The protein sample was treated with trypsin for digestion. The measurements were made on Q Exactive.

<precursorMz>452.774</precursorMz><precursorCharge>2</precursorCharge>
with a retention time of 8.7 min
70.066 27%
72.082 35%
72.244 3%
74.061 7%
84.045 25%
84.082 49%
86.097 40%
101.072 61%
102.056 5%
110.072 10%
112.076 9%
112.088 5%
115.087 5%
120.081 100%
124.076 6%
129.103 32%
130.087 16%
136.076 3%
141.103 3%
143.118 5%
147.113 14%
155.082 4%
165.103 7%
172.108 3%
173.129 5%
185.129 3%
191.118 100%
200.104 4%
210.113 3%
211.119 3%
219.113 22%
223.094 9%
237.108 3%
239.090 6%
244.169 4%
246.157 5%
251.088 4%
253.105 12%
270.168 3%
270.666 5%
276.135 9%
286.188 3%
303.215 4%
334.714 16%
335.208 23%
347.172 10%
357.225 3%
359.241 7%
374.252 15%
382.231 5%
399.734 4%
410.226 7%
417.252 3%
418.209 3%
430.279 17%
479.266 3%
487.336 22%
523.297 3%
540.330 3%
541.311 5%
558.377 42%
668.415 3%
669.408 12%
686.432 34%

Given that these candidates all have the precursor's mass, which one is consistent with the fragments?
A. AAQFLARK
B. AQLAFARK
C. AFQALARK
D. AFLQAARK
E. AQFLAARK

Candidate C.

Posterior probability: 99%
Peaks accounted for: imm Q-NH3 at 84.045, imm K-NH3 at 84.082, imm L/I at 86.097, imm Q at 101.072, imm R-NH3 at 112.088, imm F at 120.081, y1-H2O at 129.103, y1-NH3 at 130.087, y1 at 147.113, int QA-CO at 172.108, int AL at 185.129, a2 at 191.118, int QA at 200.104, b2 at 219.113, y4^2 at 244.169, int FQ at 276.135, y2-NH3 at 286.188, y2 at 303.215, y6-NH3^2 at 335.208, b3 at 347.172, y3-NH3 at 357.225, y3 at 374.252, y7^2 at 417.252, b4 at 418.209, y4 at 487.336, y5 at 558.377, y6-NH3 at 669.408, y6 at 686.432